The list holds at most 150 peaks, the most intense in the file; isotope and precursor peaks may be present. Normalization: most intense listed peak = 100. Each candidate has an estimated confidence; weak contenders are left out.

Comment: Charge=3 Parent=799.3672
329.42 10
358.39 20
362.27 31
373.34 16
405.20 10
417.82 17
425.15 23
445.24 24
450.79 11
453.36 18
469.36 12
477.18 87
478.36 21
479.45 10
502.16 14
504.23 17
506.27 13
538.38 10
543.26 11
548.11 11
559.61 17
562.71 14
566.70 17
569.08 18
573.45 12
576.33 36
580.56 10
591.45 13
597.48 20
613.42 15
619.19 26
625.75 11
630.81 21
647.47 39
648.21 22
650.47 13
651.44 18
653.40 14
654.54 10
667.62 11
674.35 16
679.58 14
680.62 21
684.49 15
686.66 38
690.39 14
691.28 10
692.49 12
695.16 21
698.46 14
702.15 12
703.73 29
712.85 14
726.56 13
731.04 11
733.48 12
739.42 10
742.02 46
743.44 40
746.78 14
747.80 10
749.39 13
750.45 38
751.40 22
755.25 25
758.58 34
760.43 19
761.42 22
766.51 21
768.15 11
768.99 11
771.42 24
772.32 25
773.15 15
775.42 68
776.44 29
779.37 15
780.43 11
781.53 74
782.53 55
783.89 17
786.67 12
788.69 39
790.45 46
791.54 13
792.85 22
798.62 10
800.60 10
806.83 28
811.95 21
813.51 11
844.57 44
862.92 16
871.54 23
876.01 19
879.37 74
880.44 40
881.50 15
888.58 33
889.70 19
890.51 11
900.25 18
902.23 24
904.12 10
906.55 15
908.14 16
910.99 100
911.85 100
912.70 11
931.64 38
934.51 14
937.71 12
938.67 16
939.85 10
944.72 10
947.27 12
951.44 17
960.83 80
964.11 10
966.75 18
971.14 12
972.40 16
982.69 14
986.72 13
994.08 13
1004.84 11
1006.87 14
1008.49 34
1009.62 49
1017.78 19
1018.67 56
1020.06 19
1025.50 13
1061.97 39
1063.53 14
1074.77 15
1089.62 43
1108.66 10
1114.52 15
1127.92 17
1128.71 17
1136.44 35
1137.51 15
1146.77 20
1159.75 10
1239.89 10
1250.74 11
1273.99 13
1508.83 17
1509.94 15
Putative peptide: M[+15.9949]QEVDFLEQNEELQAVDSQK
Match confidence: 99%
Modified residues: oxidation on M1 | Elemental formula: C100H158N26O40S | Error: -2.2 ppm | Explained intensity: 25% | Backbone bonds with an ion: 14 of 19 | Protein match: Zinc finger protein 644 (ZNF644, Q9H582) | Residues whose order the peaks leave open: M1-E3, F6-L7, S18-K20
Peak identities: y3 (362.27), b3 (405.20), y4 (477.18), y4 M+1 (478.36), b4 (504.23), y5 (576.33), b5 (619.19), b10++ (625.75), y11++ (630.81), y6 (647.47), b11++ (690.39), y7 (775.42), y7 M+1 (776.44), b7 (879.37), b7 M+1 (880.44), y8 (888.58), b15++ (910.99), b16++ (960.83), b8 (1008.49), b9 (1136.44), b9 M+1 (1137.51)

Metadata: The biological source of the sample is Homo sapiens. Proteolysis was carried out with trypsin. Note that the data were acquired on LTQ Orbitrap Velos with CID fragmentation. Expect fragment mass errors of up to 0.5 m/z.